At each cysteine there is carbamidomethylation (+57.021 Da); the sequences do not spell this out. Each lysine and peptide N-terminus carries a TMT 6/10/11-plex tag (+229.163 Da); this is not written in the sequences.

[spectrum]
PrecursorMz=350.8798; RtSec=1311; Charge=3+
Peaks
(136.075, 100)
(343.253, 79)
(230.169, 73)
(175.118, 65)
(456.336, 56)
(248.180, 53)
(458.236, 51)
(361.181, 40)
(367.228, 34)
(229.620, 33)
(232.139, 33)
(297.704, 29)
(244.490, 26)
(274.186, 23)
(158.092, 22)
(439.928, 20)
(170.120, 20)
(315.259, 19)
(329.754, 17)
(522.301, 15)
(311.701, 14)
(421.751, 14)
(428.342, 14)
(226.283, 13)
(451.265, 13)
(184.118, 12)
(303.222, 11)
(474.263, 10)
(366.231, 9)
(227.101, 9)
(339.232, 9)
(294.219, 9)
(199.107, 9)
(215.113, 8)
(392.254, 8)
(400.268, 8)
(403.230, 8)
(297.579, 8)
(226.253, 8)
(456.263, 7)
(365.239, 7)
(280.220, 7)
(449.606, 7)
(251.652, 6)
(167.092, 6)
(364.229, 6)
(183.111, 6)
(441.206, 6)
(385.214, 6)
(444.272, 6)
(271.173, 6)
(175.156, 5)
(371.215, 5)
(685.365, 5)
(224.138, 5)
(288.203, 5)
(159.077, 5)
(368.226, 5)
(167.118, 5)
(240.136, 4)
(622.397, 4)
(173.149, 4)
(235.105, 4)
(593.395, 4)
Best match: LIHPEGR (confidence 99%)
Calculated monoisotopic mass: 1049.6185 Da
Error: -0.9 ppm
Matched intensity: 44%
Cleavages seen: 6 of 6
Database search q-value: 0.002
From protein: Sacsin (SACS, Q9NZJ4)
Residues: 2113-2119
Organism: Homo sapiens
Measured neutral mass: 1049.618 Da
Order not shown by the fragments: none
Labelled peaks:
158.09	y1-17
175.12	y1
215.11	y2-17
229.62	y4^2
230.17	intact tag
232.14	y2
315.26	a1
343.25	b1
361.18	y3
428.34	a2
441.21	y4-17
456.34	b2
458.24	y4
593.40	b3

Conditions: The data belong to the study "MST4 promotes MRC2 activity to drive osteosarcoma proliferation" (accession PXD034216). Species sampled: Homo sapiens. Sample conditions: strain: SaOS-2; material: osteosarcoma cells; tmt mix: MST4 overexpression and empty vector control, three replicates each. Proteins were proteolysed with trypsin. The mass spectrometer used was Orbitrap Fusion, with HCD as the fragmentation method.